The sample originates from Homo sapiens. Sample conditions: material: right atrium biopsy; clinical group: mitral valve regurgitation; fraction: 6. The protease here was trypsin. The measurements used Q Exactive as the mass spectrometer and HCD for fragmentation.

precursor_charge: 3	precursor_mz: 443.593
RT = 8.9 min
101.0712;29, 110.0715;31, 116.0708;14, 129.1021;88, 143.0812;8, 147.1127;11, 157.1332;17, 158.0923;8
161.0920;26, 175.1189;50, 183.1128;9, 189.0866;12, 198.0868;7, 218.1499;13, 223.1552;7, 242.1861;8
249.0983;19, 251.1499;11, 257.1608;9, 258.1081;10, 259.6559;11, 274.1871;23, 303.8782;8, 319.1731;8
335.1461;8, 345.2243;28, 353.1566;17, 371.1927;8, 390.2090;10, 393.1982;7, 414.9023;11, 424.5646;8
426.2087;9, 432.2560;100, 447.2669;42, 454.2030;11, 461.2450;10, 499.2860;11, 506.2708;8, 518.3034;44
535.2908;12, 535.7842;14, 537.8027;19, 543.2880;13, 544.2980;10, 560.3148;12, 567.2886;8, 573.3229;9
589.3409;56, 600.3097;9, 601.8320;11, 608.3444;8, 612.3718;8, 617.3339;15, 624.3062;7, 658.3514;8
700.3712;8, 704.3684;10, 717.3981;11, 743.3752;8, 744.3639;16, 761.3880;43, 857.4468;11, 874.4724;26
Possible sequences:
1) LKQELQAAGSRK	near certain
Elemental formula: C56H101N19O18
Matched intensity: 34%
Backbone bonds with an ion: 8 of 11
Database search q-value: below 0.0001
Source protein: KN motif and ankyrin repeat domain-containing protein 1 (KANK1, Q14678)
Position in protein: 488-499
Species: Homo sapiens
Neutral mass: 1327.757 Da
Residues the ladder does not order: Q3-E4, G9-R11
Fragment ions: 129.10 = y1-H2O; 589.34 = y6; 518.30 = y5; 447.27 = y4; 101.07 = imm. Q; 535.78 = y10-NH3^2+; 535.29 = y10-H2O^2+; 147.11 = y1; 259.66 = y5^2+; 717.40 = y7; 499.29 = b4; 544.30 = y10^2+; 700.37 = y7-NH3; 371.19 = internal QEL; 608.34 = y11^2+; 242.19 = b2; 612.37 = b5
Apparently also in the isolation window: TSQHLGSGQSAVR (3+), giving 175.12 = y1; 189.09 = b2; 274.19 = y2; 345.22 = y3; 432.26 = y4; 454.20 = b4; 560.31 = y5; 567.29 = b5; 617.33 = y6; 624.31 = b6; 704.37 = y7; 761.39 = y8; 874.47 = y9